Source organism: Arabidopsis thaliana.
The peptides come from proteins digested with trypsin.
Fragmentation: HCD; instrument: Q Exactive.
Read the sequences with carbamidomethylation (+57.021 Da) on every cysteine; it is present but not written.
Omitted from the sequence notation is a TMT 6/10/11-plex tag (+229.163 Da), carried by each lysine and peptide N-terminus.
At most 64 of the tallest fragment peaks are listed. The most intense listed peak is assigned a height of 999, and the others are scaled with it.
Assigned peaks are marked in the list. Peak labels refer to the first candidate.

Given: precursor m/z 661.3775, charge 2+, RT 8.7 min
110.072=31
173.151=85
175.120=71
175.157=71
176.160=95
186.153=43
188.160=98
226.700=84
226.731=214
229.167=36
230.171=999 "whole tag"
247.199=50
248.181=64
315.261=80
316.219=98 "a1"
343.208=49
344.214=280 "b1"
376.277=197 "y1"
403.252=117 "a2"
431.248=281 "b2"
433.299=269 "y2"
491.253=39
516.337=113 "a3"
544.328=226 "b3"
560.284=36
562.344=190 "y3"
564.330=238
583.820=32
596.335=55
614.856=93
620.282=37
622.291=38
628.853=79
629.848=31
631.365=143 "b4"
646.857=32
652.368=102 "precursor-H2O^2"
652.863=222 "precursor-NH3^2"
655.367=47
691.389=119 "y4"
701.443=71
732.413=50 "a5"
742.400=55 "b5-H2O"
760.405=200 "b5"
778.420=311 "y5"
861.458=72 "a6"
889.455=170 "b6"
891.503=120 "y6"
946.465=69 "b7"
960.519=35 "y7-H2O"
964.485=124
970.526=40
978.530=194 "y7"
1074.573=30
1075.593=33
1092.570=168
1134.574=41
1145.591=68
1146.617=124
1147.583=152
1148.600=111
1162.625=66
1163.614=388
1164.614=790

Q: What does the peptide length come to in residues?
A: 8 residues in total.

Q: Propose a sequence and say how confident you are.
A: NSLSEEGK (prob. 99%)

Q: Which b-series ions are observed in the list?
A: b1, b2, b3, b4, b5, b6 and b7.

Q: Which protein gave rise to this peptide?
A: Ketol-acid reductoisomerase, chloroplastic (At3g58610, Q05758), residues 368 to 375.

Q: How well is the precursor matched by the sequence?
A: theoretical_mz=661.3718; error=+8.6 ppm.

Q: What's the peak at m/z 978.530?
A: Identity of m/z 978.530: y7 - the last 7 residues (SLSEEGK), charge 1+.